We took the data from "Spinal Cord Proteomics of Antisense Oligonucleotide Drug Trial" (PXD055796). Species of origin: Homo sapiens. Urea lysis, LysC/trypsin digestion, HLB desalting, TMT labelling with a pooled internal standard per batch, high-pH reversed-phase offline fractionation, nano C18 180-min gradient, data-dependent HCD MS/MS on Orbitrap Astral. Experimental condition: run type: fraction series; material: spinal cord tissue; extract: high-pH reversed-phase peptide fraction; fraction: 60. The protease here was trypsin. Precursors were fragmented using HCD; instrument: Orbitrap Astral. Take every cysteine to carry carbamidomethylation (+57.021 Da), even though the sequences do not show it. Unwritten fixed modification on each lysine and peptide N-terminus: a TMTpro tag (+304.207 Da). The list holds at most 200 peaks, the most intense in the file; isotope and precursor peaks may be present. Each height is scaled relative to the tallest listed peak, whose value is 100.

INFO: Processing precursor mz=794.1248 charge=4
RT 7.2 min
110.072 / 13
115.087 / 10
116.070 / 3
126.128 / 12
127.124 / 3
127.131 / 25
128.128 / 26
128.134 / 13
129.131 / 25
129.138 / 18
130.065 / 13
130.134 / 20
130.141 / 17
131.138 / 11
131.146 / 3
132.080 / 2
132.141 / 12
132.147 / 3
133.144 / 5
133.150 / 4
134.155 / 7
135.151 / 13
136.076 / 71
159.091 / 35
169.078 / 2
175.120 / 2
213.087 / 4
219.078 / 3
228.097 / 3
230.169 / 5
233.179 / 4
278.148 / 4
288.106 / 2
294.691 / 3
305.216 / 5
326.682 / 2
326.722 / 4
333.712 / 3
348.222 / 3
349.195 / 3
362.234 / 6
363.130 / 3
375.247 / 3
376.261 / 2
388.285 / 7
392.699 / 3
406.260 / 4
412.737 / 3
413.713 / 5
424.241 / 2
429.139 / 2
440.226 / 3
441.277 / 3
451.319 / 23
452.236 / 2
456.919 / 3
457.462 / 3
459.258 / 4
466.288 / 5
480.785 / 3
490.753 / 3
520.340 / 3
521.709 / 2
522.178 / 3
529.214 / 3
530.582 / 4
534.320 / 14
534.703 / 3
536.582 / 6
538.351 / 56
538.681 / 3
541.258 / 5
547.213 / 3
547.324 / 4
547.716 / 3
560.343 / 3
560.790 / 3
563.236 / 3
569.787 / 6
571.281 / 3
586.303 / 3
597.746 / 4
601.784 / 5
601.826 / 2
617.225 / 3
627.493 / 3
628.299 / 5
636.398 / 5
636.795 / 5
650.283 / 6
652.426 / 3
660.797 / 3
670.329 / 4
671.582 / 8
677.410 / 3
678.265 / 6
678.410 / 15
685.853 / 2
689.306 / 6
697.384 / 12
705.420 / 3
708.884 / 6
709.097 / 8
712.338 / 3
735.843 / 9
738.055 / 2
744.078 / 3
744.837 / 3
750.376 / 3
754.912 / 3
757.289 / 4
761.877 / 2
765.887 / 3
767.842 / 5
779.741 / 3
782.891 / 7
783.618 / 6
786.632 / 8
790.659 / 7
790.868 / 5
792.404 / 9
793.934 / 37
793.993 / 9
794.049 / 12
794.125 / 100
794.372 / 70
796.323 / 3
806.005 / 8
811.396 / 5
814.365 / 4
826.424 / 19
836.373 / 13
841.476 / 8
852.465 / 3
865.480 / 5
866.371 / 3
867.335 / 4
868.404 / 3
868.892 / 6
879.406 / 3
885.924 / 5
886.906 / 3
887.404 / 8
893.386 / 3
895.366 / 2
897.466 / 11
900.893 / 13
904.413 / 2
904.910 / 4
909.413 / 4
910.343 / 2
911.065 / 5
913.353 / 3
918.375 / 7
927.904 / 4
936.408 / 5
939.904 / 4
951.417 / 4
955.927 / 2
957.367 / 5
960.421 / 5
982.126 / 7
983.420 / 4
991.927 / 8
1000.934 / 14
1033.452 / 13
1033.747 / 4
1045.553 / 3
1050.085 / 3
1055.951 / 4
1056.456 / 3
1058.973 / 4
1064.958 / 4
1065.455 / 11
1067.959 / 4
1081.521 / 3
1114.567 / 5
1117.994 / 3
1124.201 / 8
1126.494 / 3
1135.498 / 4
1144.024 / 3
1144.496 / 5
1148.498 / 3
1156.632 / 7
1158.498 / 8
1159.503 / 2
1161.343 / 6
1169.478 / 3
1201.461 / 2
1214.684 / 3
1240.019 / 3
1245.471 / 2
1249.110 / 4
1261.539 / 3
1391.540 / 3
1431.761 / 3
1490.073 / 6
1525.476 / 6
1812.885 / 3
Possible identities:
1) TQYEAM[Oxidation]ASSNMHEAEEWYRSK at M+1, 55%
2) TQYEAMASSNM[Oxidation]HEAEEWYRSK at M+1, 35%
The peaks do not settle the modification site.
Peaks accounted for (first sequence): immonium H at 110.072, reporter ion at 126.128, reporter ion at 127.124, reporter ion at 127.131, reporter ion at 128.128, reporter ion at 128.134, reporter ion at 129.131, reporter ion at 129.138, reporter ion at 130.134, reporter ion at 130.141, reporter ion at 131.138, reporter ion at 131.146, reporter ion at 132.141, reporter ion at 132.147, reporter ion at 133.144, reporter ion at 133.150, reporter ion at 134.155, reporter ion at 135.151, immonium Y at 136.076, immonium W at 159.091, internal-AM[Oxidation] at 219.078, whole tag at 305.216, b1 at 406.260, y1 at 451.319, y2-H2O at 520.340, b2 at 534.320, y2 at 538.351, b3 at 697.384, y10-NH3^2 at 811.396, b4 at 826.424, b12^2 at 836.373, b5 at 897.466, b13^2 at 900.893, b14-NH3^2 at 927.904, b14^2 at 936.408, b15-H2O^2 at 991.927, b15^2 at 1000.934, b16^2 at 1065.455, b17^2 at 1158.498, b18^2 at 1240.019